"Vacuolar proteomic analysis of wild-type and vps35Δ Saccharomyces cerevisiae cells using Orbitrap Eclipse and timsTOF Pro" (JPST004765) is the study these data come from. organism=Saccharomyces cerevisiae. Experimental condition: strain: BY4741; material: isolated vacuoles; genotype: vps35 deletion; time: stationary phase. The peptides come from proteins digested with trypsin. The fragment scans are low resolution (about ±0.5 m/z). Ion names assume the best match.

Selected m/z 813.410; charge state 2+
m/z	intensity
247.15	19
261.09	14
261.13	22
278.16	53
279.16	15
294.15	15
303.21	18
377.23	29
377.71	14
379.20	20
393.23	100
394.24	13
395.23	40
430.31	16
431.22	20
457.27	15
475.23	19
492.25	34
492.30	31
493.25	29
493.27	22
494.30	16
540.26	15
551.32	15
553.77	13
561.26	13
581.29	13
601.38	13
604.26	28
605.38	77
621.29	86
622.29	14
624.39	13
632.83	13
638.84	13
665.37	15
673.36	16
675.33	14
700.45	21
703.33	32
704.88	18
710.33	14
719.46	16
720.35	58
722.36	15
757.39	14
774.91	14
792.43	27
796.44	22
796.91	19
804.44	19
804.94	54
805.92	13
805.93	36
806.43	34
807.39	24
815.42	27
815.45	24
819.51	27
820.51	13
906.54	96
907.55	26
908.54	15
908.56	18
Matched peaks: 261.13 -> b2-NH3; 278.16 -> b2; 377.23 -> b3; 393.23 -> y3; 394.24 -> y3 M+1; 475.23 -> b4-NH3 or y4-NH3; 492.30 -> y4; 604.26 -> b5-NH3; 605.38 -> y5; 621.29 -> b5; 622.29 -> b5 M+1; 700.45 -> y6-H2O; 703.33 -> b6-NH3; 720.35 -> b6; 804.44 -> p-H2O(2+); 819.51 -> y7; 820.51 -> y7 M+1; 906.54 -> y8; 907.55 -> y8 M+1
Ranked matches: {"YNVDEVSTILVMSR": 0.99}
Modified residues: none | Elemental formula: C70H116N18O24S | Matched intensity: 47% | Protein's organism: Saccharomyces cerevisiae